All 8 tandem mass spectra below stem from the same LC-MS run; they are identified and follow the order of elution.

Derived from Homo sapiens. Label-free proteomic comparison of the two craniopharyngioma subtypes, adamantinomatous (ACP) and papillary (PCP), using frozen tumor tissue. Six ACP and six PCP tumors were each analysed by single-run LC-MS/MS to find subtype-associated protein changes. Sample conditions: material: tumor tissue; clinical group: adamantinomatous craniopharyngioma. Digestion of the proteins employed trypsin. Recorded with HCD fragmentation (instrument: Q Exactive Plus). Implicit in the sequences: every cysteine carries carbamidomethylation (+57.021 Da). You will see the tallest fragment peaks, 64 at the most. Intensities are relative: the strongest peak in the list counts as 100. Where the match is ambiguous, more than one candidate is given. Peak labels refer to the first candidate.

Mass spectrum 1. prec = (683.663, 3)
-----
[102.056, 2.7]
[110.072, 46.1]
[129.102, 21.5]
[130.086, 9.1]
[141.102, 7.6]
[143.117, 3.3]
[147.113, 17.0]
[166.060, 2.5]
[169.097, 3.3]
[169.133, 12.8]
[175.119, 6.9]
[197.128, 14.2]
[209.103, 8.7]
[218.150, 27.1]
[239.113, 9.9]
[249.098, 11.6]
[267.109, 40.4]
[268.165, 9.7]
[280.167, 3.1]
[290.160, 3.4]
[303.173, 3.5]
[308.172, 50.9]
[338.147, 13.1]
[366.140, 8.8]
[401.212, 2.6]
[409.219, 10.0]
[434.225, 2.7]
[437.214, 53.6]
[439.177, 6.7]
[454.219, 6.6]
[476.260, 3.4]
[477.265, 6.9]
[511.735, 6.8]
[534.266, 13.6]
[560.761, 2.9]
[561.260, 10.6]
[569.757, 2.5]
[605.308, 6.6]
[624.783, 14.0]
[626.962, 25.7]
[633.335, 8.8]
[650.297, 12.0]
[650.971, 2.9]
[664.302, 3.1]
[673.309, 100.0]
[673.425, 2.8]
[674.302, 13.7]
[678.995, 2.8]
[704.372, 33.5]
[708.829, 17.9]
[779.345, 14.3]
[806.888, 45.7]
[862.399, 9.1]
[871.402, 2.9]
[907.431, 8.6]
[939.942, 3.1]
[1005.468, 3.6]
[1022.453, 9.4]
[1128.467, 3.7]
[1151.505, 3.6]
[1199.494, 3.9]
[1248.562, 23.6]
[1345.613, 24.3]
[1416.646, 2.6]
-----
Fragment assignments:
| m/z | ion |
|---|---|
| 147.113 | y1 |
| 218.150 | y2 |
| 434.225 | y4 |
| 650.297 | y6 |
| 779.345 | y7 |
| 907.431 | y8 |
| 454.219 | y8^2 |
| 1022.453 | y9 |
| 511.735 | y9^2 |
| 1151.505 | y10 |
| 1248.562 | y11 |
| 624.783 | y11^2 |
| 1345.613 | y12 |
| 673.309 | y12^2 |
| 1416.646 | y13 |
| 708.829 | y13^2 |
| 806.888 | y15^2 |
| 871.402 | y16^2 |
| 939.942 | y17^2 |
| 626.962 | y17^3 |
| 308.172 | b3 |
| 437.214 | b4 |
| 534.266 | b5 |
| 633.335 | b6 |
| 704.372 | b7 |
| 401.212 | b8^2 |
| 129.102 | y1-H2O |
| 130.086 | y1-NH3 |
| 209.103 | y4-NH3^2 |
| 664.302 | y12-H2O^2 |
| 862.399 | y16-H2O^2 |
| 290.160 | b3-H2O |
| 143.117 | a2 |
| 409.219 | a4 |
| 141.102 | int(AP-CO) |
| 169.097 | int(AP) |
| 169.133 | int(PV-CO) |
| 197.128 | int(PV) |
| 239.113 | int(HE-CO) |
| 249.098 | int(HE-H2O) |
| 267.109 | int(HE) |
| 268.165 | int(PVA) |
| 338.147 | int(AHE) |
| 102.056 | immonium E |
| 110.072 | immonium H |
Plausible peptides: {"VAHEPVAPPEDKESESEAK": "very strong"}

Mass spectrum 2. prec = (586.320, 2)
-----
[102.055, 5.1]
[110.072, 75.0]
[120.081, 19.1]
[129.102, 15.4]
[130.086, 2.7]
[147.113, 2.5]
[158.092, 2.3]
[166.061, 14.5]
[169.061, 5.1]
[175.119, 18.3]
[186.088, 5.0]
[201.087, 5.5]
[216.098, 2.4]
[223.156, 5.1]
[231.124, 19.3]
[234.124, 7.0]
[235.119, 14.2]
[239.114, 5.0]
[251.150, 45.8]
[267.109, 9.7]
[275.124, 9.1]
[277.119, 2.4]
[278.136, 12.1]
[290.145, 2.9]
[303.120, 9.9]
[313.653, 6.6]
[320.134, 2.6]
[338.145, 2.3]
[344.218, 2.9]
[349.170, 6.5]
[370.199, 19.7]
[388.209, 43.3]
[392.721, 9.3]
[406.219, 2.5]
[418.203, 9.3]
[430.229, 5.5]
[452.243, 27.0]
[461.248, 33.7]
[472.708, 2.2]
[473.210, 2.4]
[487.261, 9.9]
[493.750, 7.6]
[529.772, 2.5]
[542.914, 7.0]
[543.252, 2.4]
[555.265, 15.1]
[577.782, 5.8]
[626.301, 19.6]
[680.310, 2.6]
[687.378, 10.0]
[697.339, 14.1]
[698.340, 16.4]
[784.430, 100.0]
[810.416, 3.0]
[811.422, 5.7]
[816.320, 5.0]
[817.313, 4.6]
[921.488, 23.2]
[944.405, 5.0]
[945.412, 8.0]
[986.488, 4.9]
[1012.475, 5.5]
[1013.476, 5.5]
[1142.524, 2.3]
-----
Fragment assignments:
| m/z | ion |
|---|---|
| 175.119 | y1 |
| 487.261 | y5 |
| 687.378 | y7 |
| 784.430 | y8 |
| 392.721 | y8^2 |
| 921.488 | y9 |
| 461.248 | y9^2 |
| 529.772 | y10^2 |
| 251.150 | b2 |
| 388.209 | b3 |
| 158.092 | y1-NH3 |
| 452.243 | y9-H2O^2 |
| 370.199 | b3-H2O |
| 223.156 | a2 |
| 216.098 | int(ASG) |
| 235.119 | int(HP) |
| 275.124 | int(HH) |
| 110.072 | immonium H |
Plausible peptides: {"IHHPSLPASGR": "very strong"}
Further peaks fit a co-eluting peptide: KHEAFESDLAAHQDR [z=3] - y2 290.145, y3 418.203, y4 555.265, y5 626.301, y6 697.339, y7 810.416, b8 944.405, y9 1012.475

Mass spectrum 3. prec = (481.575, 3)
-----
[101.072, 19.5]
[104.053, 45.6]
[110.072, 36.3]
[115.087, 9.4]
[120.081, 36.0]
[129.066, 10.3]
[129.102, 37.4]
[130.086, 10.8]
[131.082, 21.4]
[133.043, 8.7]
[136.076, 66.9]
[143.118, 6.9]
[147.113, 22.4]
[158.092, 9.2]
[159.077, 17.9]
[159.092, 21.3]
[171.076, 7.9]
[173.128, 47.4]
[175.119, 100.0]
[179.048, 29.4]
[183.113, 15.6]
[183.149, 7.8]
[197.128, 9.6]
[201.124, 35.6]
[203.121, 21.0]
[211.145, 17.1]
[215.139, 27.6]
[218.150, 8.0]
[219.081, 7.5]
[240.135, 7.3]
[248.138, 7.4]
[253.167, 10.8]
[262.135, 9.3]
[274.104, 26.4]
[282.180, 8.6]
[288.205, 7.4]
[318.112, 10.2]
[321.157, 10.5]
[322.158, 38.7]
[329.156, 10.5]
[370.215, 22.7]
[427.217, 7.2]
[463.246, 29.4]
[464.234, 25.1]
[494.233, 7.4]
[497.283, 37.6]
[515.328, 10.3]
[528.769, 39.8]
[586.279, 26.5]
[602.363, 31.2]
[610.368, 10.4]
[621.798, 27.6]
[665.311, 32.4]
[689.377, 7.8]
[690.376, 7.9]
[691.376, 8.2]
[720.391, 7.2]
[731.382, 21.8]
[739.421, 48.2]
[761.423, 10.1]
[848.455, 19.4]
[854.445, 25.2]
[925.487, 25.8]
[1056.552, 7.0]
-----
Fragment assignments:
| m/z | ion |
|---|---|
| 175.119 | y1 |
| 288.205 | y2 |
| 515.328 | y4 |
| 602.363 | y5 |
| 739.421 | y6 |
| 370.215 | y6^2 |
| 854.445 | y7 |
| 925.487 | y8 |
| 463.246 | y8^2 |
| 528.769 | y9^2 |
| 586.279 | y10^2 |
| 621.798 | y11^2 |
| 665.311 | y12^2 |
| 201.124 | b2 |
| 158.092 | y1-NH3 |
| 183.113 | b2-H2O |
| 173.128 | a2 |
| 131.082 | int(SA-CO) |
| 159.077 | int(SA) |
| 274.104 | int(SAD) |
| 318.112 | int(ADM) |
| 104.053 | immonium M |
| 110.072 | immonium H |
Plausible peptides: {"LSADMADHSNLIR": "very strong"}

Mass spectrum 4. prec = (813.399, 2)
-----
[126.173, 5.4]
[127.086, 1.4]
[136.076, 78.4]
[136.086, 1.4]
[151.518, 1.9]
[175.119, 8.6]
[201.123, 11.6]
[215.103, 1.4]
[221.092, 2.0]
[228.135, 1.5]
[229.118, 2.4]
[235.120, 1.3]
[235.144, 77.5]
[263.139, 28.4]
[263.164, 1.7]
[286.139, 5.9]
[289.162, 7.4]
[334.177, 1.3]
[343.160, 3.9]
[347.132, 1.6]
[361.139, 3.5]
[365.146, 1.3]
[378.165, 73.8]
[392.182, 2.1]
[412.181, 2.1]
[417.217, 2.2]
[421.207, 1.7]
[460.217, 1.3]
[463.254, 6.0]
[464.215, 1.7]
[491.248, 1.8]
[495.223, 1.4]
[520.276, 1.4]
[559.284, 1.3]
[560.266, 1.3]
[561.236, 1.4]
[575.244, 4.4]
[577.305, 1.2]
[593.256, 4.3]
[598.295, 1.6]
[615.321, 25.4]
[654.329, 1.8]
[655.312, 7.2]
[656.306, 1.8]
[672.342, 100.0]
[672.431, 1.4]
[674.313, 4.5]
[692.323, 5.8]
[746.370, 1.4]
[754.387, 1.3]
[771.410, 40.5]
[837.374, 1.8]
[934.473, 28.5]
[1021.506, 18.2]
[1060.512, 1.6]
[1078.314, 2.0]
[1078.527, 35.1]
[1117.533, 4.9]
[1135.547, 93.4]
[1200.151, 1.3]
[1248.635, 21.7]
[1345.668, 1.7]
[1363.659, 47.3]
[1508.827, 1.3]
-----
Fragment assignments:
| m/z | ion |
|---|---|
| 175.119 | y1 |
| 289.162 | y2 |
| 417.217 | y3 |
| 615.321 | y5 |
| 672.342 | y6 |
| 771.410 | y7 |
| 934.473 | y8 |
| 1021.506 | y9 |
| 1078.527 | y10 |
| 1135.547 | y11 |
| 1248.635 | y12 |
| 1363.659 | y13 |
| 263.139 | b2 |
| 378.165 | b3 |
| 491.248 | b4 |
| 692.323 | b7 |
| 598.295 | y5-NH3 |
| 654.329 | y6-H2O |
| 655.312 | y6-NH3 |
| 754.387 | y7-NH3 |
| 1060.512 | y10-H2O |
| 1117.533 | y11-H2O |
| 674.313 | b7-H2O |
| 837.374 | b8-H2O |
| 235.144 | a2 |
| 463.254 | a4 |
| 201.123 | int(DL-CO) |
| 215.103 | int(VD) |
| 228.135 | int(LGG) |
| 229.118 | int(DL) |
| 286.139 | int(DLG) |
| 343.160 | int(DLGG) |
| 365.146 | int(GGSY) |
| 136.076 | immonium Y |
Plausible peptides: {"YVDLGGSYVGPTQNR": "very strong"}

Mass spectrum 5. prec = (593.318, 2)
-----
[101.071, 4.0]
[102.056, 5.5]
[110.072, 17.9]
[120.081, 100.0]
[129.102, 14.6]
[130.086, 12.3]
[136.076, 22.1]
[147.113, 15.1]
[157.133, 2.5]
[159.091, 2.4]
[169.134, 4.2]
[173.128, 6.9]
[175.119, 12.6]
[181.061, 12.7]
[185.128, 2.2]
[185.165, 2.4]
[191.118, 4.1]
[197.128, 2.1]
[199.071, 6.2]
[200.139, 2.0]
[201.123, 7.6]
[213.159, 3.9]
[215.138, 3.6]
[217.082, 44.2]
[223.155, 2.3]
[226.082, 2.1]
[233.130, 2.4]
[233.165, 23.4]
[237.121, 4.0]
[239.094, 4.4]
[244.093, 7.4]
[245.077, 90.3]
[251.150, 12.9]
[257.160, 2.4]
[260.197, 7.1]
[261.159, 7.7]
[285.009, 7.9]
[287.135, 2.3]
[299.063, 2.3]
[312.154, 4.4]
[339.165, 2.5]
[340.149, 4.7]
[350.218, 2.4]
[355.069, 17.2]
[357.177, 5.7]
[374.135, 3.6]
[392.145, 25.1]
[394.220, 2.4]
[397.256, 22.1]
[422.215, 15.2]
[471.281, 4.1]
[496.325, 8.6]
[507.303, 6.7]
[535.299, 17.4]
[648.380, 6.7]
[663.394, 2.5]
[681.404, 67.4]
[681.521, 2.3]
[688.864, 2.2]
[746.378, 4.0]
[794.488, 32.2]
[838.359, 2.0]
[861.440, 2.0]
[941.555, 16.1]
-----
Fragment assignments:
| m/z | ion |
|---|---|
| 147.113 | y1 |
| 260.197 | y2 |
| 397.256 | y3 |
| 496.325 | y4 |
| 681.404 | y6 |
| 794.488 | y7 |
| 941.555 | y8 |
| 471.281 | y8^2 |
| 245.077 | b2 |
| 392.145 | b3 |
| 129.102 | y1-H2O |
| 130.086 | y1-NH3 |
| 374.135 | b3-H2O |
| 217.082 | a2 |
| 223.155 | int(HL-CO) |
| 233.165 | int(FL-CO) |
| 251.150 | int(HL) |
| 261.159 | int(FL) |
| 350.218 | int(VHL) |
| 422.215 | int(GQVH) |
| 101.071 | immonium Q |
| 102.056 | immonium E |
| 110.072 | immonium H |
| 120.081 | immonium F |
Plausible peptides: {"DEFLGQVHLK": "very strong"}

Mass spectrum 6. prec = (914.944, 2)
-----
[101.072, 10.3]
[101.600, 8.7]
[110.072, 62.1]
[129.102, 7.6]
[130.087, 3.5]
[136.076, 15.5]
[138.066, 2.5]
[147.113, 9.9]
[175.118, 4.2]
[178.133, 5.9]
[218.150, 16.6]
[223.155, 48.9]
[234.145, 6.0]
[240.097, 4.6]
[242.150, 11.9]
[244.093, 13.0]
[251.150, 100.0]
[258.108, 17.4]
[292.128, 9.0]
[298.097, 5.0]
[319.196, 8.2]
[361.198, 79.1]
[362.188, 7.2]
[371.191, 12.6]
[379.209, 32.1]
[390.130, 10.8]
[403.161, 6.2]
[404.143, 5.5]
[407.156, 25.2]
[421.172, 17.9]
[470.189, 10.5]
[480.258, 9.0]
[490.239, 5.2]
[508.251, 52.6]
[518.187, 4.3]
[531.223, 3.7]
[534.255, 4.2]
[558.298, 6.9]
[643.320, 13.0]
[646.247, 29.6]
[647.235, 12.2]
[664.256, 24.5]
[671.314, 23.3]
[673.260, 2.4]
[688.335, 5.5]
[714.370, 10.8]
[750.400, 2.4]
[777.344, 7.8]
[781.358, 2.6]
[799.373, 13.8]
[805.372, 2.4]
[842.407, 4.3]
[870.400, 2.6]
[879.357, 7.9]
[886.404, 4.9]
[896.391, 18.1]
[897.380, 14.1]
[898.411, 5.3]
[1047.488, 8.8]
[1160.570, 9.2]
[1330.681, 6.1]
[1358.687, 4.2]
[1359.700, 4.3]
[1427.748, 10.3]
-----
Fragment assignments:
| m/z | ion |
|---|---|
| 147.113 | y1 |
| 234.145 | y2 |
| 1047.488 | y8 |
| 1160.570 | y9 |
| 1330.681 | y11 |
| 1427.748 | y12 |
| 714.370 | y12^2 |
| 129.102 | y1-H2O |
| 130.087 | y1-NH3 |
| 101.072 | immonium Q |
Plausible peptides: {"EANSPGIINQWQQESK": "strong"}

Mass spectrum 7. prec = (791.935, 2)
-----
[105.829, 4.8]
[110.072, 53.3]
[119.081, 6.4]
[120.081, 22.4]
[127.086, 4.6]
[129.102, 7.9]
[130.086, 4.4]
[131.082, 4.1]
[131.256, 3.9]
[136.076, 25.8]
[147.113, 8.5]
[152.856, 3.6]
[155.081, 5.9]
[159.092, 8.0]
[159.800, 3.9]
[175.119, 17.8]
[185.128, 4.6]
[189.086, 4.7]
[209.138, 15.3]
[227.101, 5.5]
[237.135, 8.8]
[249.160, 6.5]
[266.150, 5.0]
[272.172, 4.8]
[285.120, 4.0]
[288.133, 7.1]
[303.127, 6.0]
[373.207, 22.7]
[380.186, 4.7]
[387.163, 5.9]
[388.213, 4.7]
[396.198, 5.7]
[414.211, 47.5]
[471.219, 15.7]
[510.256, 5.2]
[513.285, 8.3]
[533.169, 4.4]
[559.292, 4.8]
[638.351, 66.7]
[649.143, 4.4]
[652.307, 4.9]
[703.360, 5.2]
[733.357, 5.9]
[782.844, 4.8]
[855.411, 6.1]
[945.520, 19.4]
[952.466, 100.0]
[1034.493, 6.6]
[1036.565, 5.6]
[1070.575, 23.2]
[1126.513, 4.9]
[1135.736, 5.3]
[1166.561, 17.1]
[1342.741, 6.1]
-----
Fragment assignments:
| m/z | ion |
|---|---|
| 147.113 | y1 |
| 373.207 | y3 |
| 638.351 | y6 |
| 1070.575 | y10 |
| 414.211 | b3 |
| 513.285 | b4 |
| 733.357 | b6 |
| 945.520 | b8 |
| 129.102 | y1-H2O |
| 130.086 | y1-NH3 |
| 396.198 | b3-H2O |
| 249.160 | a2 |
| 209.138 | int(HV-CO) |
| 227.101 | int(PE) |
| 237.135 | int(HV) |
| 266.150 | int(PPA) |
| 110.072 | immonium H |
| 136.076 | immonium Y |
Plausible peptides: {"YLHVGYIVPPAPEK": "strong"}

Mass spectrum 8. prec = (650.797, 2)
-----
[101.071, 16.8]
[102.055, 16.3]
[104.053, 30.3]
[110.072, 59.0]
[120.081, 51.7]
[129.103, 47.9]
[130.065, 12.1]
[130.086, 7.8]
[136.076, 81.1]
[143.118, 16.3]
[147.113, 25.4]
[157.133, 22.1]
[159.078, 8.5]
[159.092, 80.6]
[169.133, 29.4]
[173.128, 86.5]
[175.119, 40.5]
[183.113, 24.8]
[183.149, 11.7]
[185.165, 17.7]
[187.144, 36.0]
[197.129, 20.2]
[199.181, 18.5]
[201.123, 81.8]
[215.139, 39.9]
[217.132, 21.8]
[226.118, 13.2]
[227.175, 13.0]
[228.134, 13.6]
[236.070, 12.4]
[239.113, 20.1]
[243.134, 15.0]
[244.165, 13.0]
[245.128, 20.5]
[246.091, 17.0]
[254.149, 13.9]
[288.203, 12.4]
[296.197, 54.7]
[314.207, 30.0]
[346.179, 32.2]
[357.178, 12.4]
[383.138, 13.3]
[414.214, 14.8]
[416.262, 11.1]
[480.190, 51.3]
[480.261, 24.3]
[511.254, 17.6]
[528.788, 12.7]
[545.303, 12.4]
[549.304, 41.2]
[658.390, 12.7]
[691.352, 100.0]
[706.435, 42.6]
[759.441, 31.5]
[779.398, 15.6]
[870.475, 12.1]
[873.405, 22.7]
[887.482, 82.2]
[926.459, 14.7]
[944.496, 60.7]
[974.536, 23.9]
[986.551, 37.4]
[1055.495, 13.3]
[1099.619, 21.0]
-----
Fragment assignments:
| m/z | ion |
|---|---|
| 147.113 | y1 |
| 779.398 | y6 |
| 926.459 | y7 |
| 1055.495 | y8 |
| 246.091 | b2 |
| 129.103 | y1-H2O |
| 130.086 | y1-NH3 |
| 102.055 | immonium E |
| 104.053 | immonium M |
| 120.081 | immonium F |
Plausible peptides: {"MNEFLENFEK": "strong"}